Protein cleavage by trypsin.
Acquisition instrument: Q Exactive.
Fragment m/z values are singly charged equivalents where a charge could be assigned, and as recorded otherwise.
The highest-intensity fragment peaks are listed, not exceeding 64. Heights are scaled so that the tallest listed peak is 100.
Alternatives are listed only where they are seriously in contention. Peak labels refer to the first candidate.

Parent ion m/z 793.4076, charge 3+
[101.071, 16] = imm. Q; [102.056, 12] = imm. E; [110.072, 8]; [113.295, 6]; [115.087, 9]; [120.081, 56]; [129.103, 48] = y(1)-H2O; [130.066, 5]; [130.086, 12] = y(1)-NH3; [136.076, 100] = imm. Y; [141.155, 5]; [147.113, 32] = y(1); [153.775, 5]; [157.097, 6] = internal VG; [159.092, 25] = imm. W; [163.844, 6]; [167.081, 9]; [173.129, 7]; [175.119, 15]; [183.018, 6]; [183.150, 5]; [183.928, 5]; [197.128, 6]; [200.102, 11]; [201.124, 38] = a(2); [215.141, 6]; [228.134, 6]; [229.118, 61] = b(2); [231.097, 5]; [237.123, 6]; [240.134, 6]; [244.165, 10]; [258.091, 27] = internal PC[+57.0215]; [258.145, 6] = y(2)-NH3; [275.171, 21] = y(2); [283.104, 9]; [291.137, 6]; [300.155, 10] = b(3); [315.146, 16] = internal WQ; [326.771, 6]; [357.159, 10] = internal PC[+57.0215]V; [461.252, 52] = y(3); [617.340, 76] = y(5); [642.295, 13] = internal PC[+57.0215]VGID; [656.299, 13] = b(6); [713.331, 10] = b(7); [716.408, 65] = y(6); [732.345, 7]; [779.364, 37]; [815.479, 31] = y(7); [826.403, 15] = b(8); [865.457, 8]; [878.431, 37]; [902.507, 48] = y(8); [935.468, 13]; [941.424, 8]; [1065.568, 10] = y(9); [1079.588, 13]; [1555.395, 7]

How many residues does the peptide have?
Residue count: 22.

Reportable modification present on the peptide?
Yes; carbamidomethylation on C5.

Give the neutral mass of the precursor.
The m/z less the proton mass (1.00728), all multiplied by 3, is 2377.201 Da.

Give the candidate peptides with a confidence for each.
VEAPC[+57.0215]VGIDLGTTYSVVGVWQK
ID confidence: 99%
Runners-up: none in contention

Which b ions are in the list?
b2, b3, b6, b7 and b8.